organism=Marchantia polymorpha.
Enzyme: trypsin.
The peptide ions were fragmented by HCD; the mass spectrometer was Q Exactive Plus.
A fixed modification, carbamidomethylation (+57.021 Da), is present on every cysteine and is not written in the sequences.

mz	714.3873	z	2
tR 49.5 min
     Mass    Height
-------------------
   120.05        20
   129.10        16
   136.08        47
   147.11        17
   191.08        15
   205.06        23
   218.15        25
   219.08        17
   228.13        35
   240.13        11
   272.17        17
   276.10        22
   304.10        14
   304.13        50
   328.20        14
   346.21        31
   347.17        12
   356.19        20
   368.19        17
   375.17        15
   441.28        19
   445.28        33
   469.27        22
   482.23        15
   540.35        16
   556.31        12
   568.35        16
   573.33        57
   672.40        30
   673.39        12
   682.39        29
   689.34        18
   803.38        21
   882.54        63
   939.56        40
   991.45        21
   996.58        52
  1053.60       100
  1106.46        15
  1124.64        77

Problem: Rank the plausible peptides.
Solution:
#1 VGM[+15.9949]AGGGPLVQVQAK - 99%

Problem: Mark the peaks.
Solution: 1053.60: y11, 1124.64: y12, 882.54: y8, 573.33: y5, 996.58: y10, 304.13: b3, 939.56: y9, 228.13: int(VQ), 445.28: y4, 346.21: y3, 672.40: y6, 682.39: prec-CH4SO^2, 218.15: y2, 205.06: int(GM[+15.9949]), 276.10: int(GM[+15.9949]A), 356.19: int(QVQ), 368.19: b5-CH4SO, 219.08: int(M[+15.9949]A), 147.11: y1, 129.10: a2, 482.23: b7-CH4SO, 191.08: int(M[+15.9949]A-CO), 375.17: b4, 328.20: y3-H2O, 347.17: a4, 556.31: y5-NH3, 240.13: b3-CH4SO

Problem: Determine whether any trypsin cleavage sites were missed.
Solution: None.